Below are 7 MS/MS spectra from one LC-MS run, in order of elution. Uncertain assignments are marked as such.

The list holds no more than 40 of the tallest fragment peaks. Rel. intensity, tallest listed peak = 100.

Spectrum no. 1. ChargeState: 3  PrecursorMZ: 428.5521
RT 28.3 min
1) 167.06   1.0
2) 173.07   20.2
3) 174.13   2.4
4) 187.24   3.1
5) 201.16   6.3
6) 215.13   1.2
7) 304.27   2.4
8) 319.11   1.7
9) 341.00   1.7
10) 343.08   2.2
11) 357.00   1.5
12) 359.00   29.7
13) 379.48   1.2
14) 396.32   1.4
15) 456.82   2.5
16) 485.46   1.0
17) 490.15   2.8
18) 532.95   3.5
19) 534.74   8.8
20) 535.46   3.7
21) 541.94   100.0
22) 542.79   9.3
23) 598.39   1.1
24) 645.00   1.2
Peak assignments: 456.82 -> y7^2, 541.94 -> y9^2 +GL, 201.16 -> b2 +SL, 532.95 -> y9-H2O^2, 173.07 -> a2
Best match: SLGLHVNEEER as its M+1 isotope
Match probability: 0.75
Other candidates: none in contention

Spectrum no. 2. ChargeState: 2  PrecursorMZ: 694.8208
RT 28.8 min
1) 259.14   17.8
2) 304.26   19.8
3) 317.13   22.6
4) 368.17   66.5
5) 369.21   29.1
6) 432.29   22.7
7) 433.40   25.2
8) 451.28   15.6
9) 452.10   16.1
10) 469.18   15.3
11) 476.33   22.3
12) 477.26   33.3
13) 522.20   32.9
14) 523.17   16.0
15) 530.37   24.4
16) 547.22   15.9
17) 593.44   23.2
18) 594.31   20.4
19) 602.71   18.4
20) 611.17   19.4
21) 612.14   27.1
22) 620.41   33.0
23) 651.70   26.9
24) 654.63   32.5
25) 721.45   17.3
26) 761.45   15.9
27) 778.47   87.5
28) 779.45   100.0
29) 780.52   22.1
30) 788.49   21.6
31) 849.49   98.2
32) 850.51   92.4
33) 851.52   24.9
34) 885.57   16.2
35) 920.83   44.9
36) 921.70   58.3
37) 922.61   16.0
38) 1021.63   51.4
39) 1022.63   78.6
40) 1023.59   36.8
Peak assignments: 317.13 -> y3 +GIK, 432.29 -> y4 +N[Deamidated], 620.41 -> y6 +ST, 721.45 -> y7 +T, 778.47 -> y8 +G, 849.49 -> y9 +A, 1021.63 -> y11 +TA, 368.17 -> b3 +M[Oxidation]GY, 469.18 -> b4 +T, 611.17 -> b6 +AA, 761.45 -> y8-NH3, 451.28 -> b4-H2O, 522.20 -> b5-H2O
Best match: M[Oxidation]GYTAAGTSTN[Deamidated]GIK
Match probability: 0.95
Other candidates: none in contention
Mods: oxidation on M1 and deamidation on N11
Elemental formula: C57H93N15O23S
Explained intensity: 36%
Backbone bonds with an ion: 8 of 13
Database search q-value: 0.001

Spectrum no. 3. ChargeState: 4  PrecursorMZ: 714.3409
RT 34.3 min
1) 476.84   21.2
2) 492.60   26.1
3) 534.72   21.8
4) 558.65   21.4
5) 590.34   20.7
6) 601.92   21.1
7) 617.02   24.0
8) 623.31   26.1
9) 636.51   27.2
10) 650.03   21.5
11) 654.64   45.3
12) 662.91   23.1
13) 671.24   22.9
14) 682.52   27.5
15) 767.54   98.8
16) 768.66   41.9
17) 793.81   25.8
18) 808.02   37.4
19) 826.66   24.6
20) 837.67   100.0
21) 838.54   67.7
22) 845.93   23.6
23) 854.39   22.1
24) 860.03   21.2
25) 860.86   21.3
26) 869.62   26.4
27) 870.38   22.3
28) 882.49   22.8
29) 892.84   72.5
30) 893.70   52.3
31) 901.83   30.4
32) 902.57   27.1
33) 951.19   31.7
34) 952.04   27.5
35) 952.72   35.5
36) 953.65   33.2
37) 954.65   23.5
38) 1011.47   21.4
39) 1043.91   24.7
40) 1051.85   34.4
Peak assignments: 837.67 -> y13^2, 901.83 -> y14^2 +Q, 951.19 -> y15^2 +V, 1043.91 -> y17^2 +GQ, 654.64 -> b6, 767.54 -> b7 +I, 952.72 -> b9 +GQ, 1051.85 -> b10 +V, 636.51 -> b6-H2O, 768.66 -> b7 isotope
Best match: IRPISSIGQVQSYM[Oxidation]EHHC[Carbamidomethyl]HNATDR as its M+2 isotope
Match probability: 0.65
Other candidates: IRPISSIGQVQSYM[Oxidation]EHHC[Carbamidomethyl]HN[Deamidated]ATDR as its M+1 isotope - 0.05; IRPISSIGQVQSYMEH[Oxidation]HC[Carbamidomethyl]HNATDR as its M+2 isotope - 0.05; IRPISSIGQVQSYMEHH[Oxidation]C[Carbamidomethyl]HNATDR as its M+2 isotope - 0.05

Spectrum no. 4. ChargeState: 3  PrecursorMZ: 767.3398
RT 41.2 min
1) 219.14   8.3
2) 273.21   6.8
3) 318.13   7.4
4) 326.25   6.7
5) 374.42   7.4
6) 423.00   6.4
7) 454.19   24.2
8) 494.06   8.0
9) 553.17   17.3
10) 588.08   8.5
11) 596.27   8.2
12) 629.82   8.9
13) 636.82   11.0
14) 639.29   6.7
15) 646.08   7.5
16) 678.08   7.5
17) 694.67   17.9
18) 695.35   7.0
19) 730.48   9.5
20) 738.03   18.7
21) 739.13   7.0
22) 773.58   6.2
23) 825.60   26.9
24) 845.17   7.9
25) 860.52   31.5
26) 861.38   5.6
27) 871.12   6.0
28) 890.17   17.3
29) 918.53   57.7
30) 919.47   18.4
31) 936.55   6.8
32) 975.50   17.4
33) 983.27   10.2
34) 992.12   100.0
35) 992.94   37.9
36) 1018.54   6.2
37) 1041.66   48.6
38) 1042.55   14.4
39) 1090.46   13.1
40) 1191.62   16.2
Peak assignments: 890.17 -> y16^2, 918.53 -> y17^2 +G, 992.12 -> y18^2 +F, 1041.66 -> y19^2 +V, 219.14 -> b2 +FA, 318.13 -> b3 +V, 326.25 -> b6^2 +FGE, 694.67 -> y12^2 or y19^3, 825.60 -> y15^2 or b8, 983.27 -> y18-H2O^2 or y18-NH3^2
Best match: FAVFGESSSSGTEM[Dioxidation]NNKNFSK
Match probability: 0.35
Other candidates: none in contention

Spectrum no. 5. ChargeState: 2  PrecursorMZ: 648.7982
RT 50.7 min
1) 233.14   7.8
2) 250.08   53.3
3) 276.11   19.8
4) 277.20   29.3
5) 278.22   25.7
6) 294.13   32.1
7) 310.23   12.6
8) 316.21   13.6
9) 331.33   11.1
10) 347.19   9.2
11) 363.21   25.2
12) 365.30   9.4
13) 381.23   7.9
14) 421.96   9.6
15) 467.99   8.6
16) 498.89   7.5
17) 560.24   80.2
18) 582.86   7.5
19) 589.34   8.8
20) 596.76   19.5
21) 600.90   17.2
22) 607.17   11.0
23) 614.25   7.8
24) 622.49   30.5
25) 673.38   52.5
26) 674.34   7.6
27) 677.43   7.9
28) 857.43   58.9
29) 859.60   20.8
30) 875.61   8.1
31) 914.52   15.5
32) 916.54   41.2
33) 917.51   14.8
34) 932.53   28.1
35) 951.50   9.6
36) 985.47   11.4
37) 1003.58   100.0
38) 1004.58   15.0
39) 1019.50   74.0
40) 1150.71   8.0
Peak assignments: none
Best match: unassigned

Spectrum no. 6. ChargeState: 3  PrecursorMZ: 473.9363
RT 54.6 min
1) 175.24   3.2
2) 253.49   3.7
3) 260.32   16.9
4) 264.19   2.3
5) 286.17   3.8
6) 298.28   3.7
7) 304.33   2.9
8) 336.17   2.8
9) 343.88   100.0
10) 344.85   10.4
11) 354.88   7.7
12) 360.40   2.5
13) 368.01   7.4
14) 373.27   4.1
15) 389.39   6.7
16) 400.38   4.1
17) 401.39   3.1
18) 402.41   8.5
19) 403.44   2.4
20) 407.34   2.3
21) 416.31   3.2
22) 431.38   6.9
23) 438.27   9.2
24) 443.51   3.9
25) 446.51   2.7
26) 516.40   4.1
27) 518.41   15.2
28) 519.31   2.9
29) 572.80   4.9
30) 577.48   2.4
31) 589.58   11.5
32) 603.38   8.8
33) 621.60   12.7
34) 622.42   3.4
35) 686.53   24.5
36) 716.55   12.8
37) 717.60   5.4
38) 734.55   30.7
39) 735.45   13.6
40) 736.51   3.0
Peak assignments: 175.24 -> y1 +R, 389.39 -> y3 +IT, 518.41 -> y4 +E, 686.53 -> y6 +PA, 343.88 -> y6^2, 400.38 -> y7^2 +I, 621.60 -> b5, 734.55 -> b6 +I, 368.01 -> b6^2, 516.40 -> b9^2 +PAE, 603.38 -> b5-H2O, 716.55 -> b6-H2O, 589.58 -> y10^2 or y5, 519.31 -> y4 isotope, 622.42 -> b5 isotope, 717.60 -> b6-H2O isotope, 735.45 -> b6 isotope
Best match: ELH[Carbamidomethyl]LAIPAEITR
Match probability: 0.55
Other candidates: E[Carbamidomethyl]LHLAIPAEITR - 0.15
Same sequence; the site is what is uncertain.

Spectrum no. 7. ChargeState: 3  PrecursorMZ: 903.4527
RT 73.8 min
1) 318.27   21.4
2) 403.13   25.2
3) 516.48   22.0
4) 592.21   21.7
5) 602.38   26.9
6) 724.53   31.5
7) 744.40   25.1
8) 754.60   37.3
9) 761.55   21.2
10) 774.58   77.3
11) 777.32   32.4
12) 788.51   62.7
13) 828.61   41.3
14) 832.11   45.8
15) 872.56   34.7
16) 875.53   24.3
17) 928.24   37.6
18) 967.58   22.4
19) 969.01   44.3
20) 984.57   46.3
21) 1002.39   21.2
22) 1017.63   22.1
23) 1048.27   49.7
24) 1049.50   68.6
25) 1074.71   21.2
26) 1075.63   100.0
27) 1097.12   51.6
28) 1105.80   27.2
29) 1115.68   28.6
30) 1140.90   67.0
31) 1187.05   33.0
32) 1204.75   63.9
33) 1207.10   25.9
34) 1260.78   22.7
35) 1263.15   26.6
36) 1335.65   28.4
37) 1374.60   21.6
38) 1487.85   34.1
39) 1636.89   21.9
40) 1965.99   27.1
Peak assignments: 774.58 -> y8, 1017.63 -> y10 +KD, 1074.71 -> y11 +G, 602.38 -> y12^2 +E, 724.53 -> y14^2 +LM, 788.51 -> y15^2 +K, 1965.99 -> y18 +NIY, 1048.27 -> y19^2 +E, 1204.75 -> y22^2 +EAL, 1260.78 -> b11, 967.58 -> b17^2
Best match: SPDEALENIYKLMEGKDPATTGVTK as its M+1 isotope
Match probability: 0.85
Other candidates: SPDEALEN[Deamidated]IYKLMEGKDPATTGVTK - 0.05
The 1 Da shift has two readings: isotope or deamidation.
Mods: none
Elemental formula: C117H191N29O42S
Explained intensity: 29%
Backbone bonds with an ion: 9 of 24
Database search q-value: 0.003

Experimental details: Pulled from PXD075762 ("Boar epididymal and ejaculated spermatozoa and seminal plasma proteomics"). The sample was taken from Sus scrofa domesticus. The study characterises the proteomes of boar epididymal spermatozoa, ejaculated spermatozoa and seminal plasma to identify seminal plasma proteins bound to ejaculated sperm. Pooled samples from several boars were separated by SDS-PAGE into 20 gel bands each, and each band was analysed by nanoLC-MS/MS, in technical triplicate for the sperm samples. Conditions of this sample: strain: Pietrain; material: ejaculated spermatozoa; health: mature fertile; fraction: gel band 16; extract: SDS extraction, SDS-PAGE in-gel tryptic digest. The digestion used trypsin. The instrument in this experiment was LTQ Orbitrap Velos; ions were fragmented by CID. Expect fragment mass errors of up to 0.5 m/z.